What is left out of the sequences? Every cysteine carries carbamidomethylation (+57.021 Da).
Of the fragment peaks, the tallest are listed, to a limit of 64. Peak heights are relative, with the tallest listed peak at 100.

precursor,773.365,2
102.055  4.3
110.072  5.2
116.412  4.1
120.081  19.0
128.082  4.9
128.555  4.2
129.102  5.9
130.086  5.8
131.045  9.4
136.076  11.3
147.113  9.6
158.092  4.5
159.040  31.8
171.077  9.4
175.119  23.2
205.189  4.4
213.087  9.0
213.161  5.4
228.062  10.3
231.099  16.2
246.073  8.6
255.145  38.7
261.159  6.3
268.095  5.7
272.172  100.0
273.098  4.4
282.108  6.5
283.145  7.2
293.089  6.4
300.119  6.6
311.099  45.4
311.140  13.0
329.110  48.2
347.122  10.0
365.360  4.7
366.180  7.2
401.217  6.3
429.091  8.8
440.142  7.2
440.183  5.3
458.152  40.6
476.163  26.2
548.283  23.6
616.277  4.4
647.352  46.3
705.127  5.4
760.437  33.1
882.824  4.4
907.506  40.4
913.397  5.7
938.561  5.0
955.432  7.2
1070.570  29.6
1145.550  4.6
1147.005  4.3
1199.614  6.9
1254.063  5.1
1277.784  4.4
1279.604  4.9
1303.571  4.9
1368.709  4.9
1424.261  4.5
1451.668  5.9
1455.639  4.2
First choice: [Carbamyl]-DSTEYFIVFEPR
Probability: 99%
Chemical formula: C71H100N16O23; Share of listed intensity explained: 73%; Cleavages seen: 11 of 11
Labelled peaks: [(102.06, "immonium E"), (120.08, "immonium F"), (131.05, "a1+"), (136.08, "immonium Y"), (158.09, "y1-NH3+"), (159.04, "b1+"), (175.12, "y1+"), (213.09, "internal TE-H2O"), (213.16, "internal IV"), (228.06, "b2-H2O+"), (231.10, "internal TE"), (246.07, "b2+"), (255.15, "y2-NH3+"), (261.16, "internal FI"), (272.17, "y2+"), (283.15, "internal YF-CO"), (311.14, "internal YF"), (329.11, "b3-H2O+"), (347.12, "b3+"), (401.22, "y3+"), (440.18, "internal EYF"), (458.15, "b4-H2O+"), (476.16, "b4+"), (548.28, "y4+"), (647.35, "y5+"), (760.44, "y6+"), (907.51, "y7+"), (1070.57, "y8+"), (1199.61, "y9+")]

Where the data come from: Sample source (organism): Homo sapiens. Conditions of this sample: clinical group: histologically normal; time: adult; material: CD4+ T cells; extract: basic reversed-phase peptide fractionation; method: basic reversed-phase fractionation, LTQ Orbitrap Velos; fraction: 09. Proteolysis: trypsin. Fragmentation: HCD.